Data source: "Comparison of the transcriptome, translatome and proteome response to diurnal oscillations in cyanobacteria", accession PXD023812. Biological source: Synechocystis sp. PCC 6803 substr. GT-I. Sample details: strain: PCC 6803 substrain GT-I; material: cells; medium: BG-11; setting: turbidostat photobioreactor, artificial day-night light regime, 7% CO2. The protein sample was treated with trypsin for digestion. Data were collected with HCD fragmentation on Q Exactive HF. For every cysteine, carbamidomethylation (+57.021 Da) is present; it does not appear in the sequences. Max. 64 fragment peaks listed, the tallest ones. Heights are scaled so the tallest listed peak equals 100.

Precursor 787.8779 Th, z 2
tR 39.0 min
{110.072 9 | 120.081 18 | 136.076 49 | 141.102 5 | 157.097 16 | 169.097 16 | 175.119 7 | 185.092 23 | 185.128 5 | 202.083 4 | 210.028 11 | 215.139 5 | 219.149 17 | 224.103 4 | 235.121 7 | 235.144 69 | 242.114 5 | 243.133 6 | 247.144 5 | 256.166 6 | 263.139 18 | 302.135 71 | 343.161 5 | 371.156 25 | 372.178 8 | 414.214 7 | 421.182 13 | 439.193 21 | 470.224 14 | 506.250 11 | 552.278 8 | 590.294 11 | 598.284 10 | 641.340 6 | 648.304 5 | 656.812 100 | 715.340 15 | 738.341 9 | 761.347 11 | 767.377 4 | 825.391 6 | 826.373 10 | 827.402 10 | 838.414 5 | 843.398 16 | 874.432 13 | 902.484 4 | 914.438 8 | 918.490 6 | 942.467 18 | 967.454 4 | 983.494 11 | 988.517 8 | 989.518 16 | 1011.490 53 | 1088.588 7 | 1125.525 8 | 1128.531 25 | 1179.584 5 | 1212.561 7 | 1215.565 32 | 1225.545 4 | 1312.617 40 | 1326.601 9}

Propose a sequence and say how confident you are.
{"VYPSGEVQYLHPAD": 0.99}

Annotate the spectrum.
H immonium 110.072, Y immonium 136.076, internal PA-CO 141.102, internal PS-CO 157.097, internal PA 169.097, internal PS 185.092, internal PSG-H2O 224.103, internal HP 235.121, a2 235.144, internal PSG 242.114, b2 263.139, y3 302.135, internal PSGE 371.156, internal YLH 414.214, y4-H2O 421.182, y4 439.193, internal PSGEV 470.224, y5 552.278, internal PSGEVQ 598.284, y12-NH3^2 648.304, y12^2 656.812, y6 715.340, y13^2 738.341, y7-H2O 825.391, y7-NH3 826.373, y7 843.398, y8 942.467, y10 1128.531, y11 1215.565, y12 1312.617

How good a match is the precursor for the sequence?
Compared with the calculated m/z (787.8779), the error amounts to 0.0 ppm.

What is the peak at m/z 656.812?
At m/z 656.812 the ion is y12^2, which denotes the last 12 residues (PSGEVQYLHPAD), charge 2+.

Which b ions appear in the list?
b2.

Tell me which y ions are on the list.
y3, y4, y5, y6, y7, y8, y10, y11, y12 and y13.